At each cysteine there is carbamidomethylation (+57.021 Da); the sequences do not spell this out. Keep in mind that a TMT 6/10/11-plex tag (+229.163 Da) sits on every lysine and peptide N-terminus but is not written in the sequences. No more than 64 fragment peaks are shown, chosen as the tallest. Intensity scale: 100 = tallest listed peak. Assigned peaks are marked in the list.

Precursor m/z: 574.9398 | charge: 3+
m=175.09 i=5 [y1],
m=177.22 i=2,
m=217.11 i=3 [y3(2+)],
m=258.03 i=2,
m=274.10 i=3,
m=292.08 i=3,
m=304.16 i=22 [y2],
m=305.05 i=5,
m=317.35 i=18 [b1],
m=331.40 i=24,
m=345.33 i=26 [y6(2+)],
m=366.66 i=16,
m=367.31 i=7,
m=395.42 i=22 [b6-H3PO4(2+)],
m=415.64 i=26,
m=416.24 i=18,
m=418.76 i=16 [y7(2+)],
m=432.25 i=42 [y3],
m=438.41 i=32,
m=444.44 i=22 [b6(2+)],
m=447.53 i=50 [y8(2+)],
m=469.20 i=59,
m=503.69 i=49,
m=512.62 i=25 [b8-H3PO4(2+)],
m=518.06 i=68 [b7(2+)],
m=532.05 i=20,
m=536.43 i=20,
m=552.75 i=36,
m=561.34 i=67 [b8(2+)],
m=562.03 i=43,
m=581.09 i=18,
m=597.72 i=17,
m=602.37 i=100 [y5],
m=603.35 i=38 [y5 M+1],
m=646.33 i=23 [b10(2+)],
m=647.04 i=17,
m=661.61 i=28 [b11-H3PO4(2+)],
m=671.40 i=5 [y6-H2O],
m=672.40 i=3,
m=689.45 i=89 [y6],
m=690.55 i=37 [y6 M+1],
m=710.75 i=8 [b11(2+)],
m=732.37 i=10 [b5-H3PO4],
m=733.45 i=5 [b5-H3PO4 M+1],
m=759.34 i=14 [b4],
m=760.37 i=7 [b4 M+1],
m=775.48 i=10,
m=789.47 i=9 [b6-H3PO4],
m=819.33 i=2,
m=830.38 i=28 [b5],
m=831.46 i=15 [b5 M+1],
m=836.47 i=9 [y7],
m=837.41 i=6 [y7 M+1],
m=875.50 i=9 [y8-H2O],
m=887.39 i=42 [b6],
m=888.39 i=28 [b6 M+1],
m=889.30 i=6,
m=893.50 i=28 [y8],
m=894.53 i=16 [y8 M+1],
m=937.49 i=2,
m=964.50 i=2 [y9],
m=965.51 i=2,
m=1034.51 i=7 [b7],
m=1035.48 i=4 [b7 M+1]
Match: SQS[+79.9663]FAGFSGLQER
Estimated confidence: 70%
Other possibilities: S[+79.9663]QSFAGFSGLQER (25%)
The peaks do not settle the modification site.
From protein: Rho family-interacting cell polarization regulator 2 (RIPOR2, Q9Y4F9) | Protein positions: 19-31

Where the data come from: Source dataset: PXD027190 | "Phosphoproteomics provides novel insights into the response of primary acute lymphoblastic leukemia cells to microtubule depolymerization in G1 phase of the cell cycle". The sample was taken from Homo sapiens. The sample: strain: ALL-5 primary acute lymphoblastic leukemia cells; material: cells (G1 phase, elutriated); health: acute lymphoblastic leukemia; medium: Iscove's Modified Dulbecco's Medium with supplements; extract: phosphopeptide enriched (TiO2 and Fe-NTA). Proteins were subjected to digestion with trypsin. Instrument: Orbitrap Fusion Lumos. Fragment m/z values are accurate only to about 0.5.